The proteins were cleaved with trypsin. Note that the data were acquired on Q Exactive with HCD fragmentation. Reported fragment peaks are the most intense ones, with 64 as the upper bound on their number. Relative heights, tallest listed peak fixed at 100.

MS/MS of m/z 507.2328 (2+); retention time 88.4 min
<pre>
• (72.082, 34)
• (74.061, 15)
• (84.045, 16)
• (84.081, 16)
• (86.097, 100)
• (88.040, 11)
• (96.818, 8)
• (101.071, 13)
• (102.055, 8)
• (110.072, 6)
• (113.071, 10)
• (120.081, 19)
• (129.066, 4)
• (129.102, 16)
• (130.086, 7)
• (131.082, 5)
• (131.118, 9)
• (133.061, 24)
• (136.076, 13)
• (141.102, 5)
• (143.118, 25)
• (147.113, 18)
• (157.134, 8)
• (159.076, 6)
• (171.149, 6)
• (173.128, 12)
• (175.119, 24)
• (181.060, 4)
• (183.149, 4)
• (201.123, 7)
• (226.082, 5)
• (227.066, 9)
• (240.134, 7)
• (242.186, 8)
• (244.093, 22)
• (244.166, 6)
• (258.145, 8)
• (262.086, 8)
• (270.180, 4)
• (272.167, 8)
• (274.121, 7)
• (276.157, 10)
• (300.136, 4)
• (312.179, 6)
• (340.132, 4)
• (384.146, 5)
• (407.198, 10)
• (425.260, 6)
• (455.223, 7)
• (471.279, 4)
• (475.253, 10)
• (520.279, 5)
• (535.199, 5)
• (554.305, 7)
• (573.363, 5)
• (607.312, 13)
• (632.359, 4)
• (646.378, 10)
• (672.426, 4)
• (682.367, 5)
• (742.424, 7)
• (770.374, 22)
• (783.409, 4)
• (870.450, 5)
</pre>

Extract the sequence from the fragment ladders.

Given a precursor m/z of 507.2328 and a charge of 2+, the neutral mass equals 1012.451 Da.

The y series is read from the C-terminus and starts from water plus a proton (19.018):
y1 147.113: +128.095 = K
y2 276.157: +129.044 = E
y3 407.198: +131.041 = M
y4 520.279: +113.081 = L/I
y5 607.312: +87.033 = S
y6 770.374: +163.062 = Y
Subtracting the last y ion from MH+: 243.08 = a gap consistent with D + Q, or E + N, or G + W

Result: {243.08}YSLMEK, incomplete where a mass is shown. L stands for leucine or isoleucine, which have the same mass.

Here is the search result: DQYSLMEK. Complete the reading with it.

The gap of 243.08 is DQ, calculated 243.086.
Peptide mass: 1012.454 Da (calculated).

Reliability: very strong
Fragment ions: 147.113 y1; 276.157 y2; 407.198 y3; 520.279 y4; 607.312 y5; 770.374 y6; 244.093 b2; 129.102 y1-H2O; 130.086 y1-NH3; 258.145 y2-H2O; 226.082 b2-H2O; 227.066 b2-NH3; 88.040 a1; 84.045 imm(E-H2O); 84.081 imm(K-NH3); 86.097 imm(L/I); 101.071 imm(Q); 102.055 imm(E); 136.076 imm(Y)
Apparently also in the isolation window: LC[+57.0215]NM[+15.9949]ISTQELHR (3+, m/z 506.58): 175.119 y1; 274.121 b2; 312.179 y2; 425.260 y3; 535.199 b4; 554.305 y4; 682.367 y5; 783.409 y6